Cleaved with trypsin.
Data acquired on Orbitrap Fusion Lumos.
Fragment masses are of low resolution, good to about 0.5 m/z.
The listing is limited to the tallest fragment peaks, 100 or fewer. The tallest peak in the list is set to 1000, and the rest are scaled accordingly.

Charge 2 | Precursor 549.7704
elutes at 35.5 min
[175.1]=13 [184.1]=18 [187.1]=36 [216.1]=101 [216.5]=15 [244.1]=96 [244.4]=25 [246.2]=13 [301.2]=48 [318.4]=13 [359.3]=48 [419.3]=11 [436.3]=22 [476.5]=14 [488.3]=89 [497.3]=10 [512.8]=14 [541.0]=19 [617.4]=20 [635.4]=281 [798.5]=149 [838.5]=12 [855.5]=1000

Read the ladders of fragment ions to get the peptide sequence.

With m/z 549.7704 and charge 2+, the precursor has a neutral mass of 1097.526 Da.

In the y series, reading runs from the C-terminus and begins at water plus a proton (19.018):
y1 175.1: +156.1 = R
y2 246.2: +71.1 = A
y3 359.3: +113.1 = L/I
y4 488.3: +129.0 = E
y5 635.4: +147.1 = F
y6 798.5: +163.1 = Y
y7 855.5: +57.0 = G
Delta (MH+ - last y): 243.0 = perhaps D + K/Q, or E + N, or G + W, or R + S (order unknown)

Starting from a proton (1.007), the b series reads from the N-terminus:
b2 244.1: +243.1 = perhaps D + K/Q, or E + N, or G + W, or R + S (order unknown)
b3 301.2: +57.1 = G

Result: {243.1}GYFELAR, incomplete where a mass is shown. I and L are not distinguished.

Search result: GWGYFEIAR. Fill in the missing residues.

GW weighs 243.101, for the gap of 243.1.
Peptide mass: 1097.529 Da (calculated).

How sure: confident
Explained peaks: y_1 = 175.1 | a_2 = 216.1 | b_2 = 244.1 | y_2 = 246.2 | b_3 = 301.2 | y_3 = 359.3 | a_4 = 436.3 | y_4 = 488.3 | y_5-H2O = 617.4 | y_5 = 635.4 | y_6 = 798.5 | y_7 = 855.5